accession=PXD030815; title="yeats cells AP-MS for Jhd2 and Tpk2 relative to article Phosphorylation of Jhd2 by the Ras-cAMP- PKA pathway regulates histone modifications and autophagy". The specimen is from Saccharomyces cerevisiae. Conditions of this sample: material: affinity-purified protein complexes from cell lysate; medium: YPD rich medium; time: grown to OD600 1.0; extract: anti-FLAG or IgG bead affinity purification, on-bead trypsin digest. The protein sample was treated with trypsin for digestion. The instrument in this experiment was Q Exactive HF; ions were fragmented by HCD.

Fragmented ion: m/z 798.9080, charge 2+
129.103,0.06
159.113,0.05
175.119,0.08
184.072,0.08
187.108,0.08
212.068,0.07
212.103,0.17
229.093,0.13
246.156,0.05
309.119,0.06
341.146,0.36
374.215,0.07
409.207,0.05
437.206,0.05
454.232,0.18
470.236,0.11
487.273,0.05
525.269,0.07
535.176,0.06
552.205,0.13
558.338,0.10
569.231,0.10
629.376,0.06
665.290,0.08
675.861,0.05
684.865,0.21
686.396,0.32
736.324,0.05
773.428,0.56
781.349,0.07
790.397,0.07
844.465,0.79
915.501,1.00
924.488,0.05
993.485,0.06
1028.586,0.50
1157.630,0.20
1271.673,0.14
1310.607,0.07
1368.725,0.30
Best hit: NNPNELAASGAALQAR
Estimated probability: 99%
Modifications: none | Formula: C65H109N23O24 | Theoretical neutral mass: 1595.8016 Da | Intensity explained: 88% | Protein match: Ribosome-associated complex subunit SSZ1 (SSZ1, P38788) | Residues: 369-384 | Species: Saccharomyces cerevisiae | Measured neutral mass: 1595.801 Da | Peptide ends: one end was not made by the enzyme | Residues the ladder does not order: A12-L13
Matched peaks: 175.119 (y1), 246.156 (y2), 374.215 (y3), 558.338 (y5), 629.376 (y6), 686.396 (y7), 773.428 (y8), 844.465 (y9), 915.501 (y10), 1028.586 (y11), 1157.630 (y12), 1271.673 (y13), 1368.725 (y14), 684.865 (y14++), 229.093 (b2), 569.231 (b5), 675.861 (y14-H2O++), 212.068 (b2-NH3), 309.119 (b3-NH3), 552.205 (b5-NH3), 665.290 (b6-NH3), 736.324 (b7-NH3), 790.397 (p-NH3++), 212.103 (NP internal), 341.146 (PNE internal), 454.232 (PNEL internal), 525.269 (PNELA internal)